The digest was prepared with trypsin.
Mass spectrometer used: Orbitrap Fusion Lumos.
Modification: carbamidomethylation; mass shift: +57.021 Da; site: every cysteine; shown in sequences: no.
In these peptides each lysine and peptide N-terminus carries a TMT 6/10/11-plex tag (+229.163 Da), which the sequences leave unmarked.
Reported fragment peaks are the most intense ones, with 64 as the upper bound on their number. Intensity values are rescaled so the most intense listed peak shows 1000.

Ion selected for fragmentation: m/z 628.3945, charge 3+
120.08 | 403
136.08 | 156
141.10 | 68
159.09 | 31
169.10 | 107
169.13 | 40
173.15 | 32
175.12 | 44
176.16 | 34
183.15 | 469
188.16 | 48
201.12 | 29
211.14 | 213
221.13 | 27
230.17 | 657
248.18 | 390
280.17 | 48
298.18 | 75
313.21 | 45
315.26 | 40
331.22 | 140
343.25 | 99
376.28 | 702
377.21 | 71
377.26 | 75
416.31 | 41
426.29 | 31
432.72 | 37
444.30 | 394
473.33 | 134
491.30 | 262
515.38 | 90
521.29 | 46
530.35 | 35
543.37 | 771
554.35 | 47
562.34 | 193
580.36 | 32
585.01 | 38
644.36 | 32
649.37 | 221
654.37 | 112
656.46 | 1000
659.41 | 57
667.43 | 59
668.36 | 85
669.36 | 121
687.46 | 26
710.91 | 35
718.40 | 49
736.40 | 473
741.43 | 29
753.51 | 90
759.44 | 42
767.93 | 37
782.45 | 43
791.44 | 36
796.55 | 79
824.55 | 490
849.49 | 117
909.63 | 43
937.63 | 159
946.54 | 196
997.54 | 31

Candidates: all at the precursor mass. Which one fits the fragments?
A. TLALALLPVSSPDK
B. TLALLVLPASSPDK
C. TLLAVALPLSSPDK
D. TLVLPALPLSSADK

D - TLVLPALPLSSADK. For the b and y ions, the match counts are 4 for A, 4 for B, 4 for C and 14 for D.

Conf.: 99%
Peaks accounted for: 376.28 y1+, 491.30 y2+, 562.34 y3+, 649.37 y4+, 736.40 y5+, 849.49 y6+, 946.54 y7+, 331.22 b1+, 444.30 b2+, 543.37 b3+, 656.46 b4+, 753.51 b5+, 824.55 b6+, 937.63 b7+, 718.40 y5-H2O+, 426.29 b2-H2O+, 416.31 a2+, 515.38 a3+, 796.55 a6+, 909.63 a7+, 141.10 int PA-CO, 169.10 int PA, 183.15 int LP-CO, 201.12 int LS, 211.14 int LP, 280.17 int PLS-H2O, 298.18 int PLS, 230.17 whole tag